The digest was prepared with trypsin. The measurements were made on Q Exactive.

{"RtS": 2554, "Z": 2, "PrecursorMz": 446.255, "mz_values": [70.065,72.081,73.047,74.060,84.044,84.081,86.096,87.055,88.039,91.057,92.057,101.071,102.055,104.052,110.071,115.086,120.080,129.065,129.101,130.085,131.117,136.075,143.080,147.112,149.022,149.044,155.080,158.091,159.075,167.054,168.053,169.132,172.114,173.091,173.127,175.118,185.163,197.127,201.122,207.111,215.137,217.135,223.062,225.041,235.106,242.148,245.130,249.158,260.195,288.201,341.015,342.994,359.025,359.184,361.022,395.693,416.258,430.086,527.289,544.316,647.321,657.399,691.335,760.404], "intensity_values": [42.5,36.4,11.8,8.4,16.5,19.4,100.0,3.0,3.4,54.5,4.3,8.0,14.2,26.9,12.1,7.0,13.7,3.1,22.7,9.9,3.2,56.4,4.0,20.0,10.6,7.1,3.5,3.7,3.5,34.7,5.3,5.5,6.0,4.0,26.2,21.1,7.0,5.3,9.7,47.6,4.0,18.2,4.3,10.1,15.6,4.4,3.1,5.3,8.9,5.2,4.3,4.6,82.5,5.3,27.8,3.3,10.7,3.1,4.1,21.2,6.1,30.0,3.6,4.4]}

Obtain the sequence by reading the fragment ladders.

For precursor m/z 446.255 and charge 2+: neutral mass 890.495 Da.

y series read C-terminus first; origin at water plus a proton (19.018):
y1 175.118: +156.100 = R
y2 288.201: +113.083 = L/I
y3 416.258: +128.057 = Q
y4 544.316: +128.058 = Q
y5 657.399: +113.083 = L/I
Last y ion to MH+: 234.10 = a gap that fits A + Y, or F + S, or H + P (order open)

Combined: <234.10>LQQLR. These steps give only the mass of each gap. L is written for L/I.

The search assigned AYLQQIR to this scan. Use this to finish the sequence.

AY weighs 234.100, for the gap of 234.10.
The whole peptide comes to 890.497 Da, against 890.495 measured.

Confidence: high
Interpreted peaks:
mz,ion
84.044,Imm-Q-NH3
86.096,Imm-L/I
101.071,Imm-Q
136.075,Imm-Y
158.091,y(1)-NH3
175.118,y(1)
207.111,a(2)
235.106,b(2)
288.201,y(2)
416.258,y(3)
527.289,y(4)-NH3
544.316,y(4)
657.399,y(5)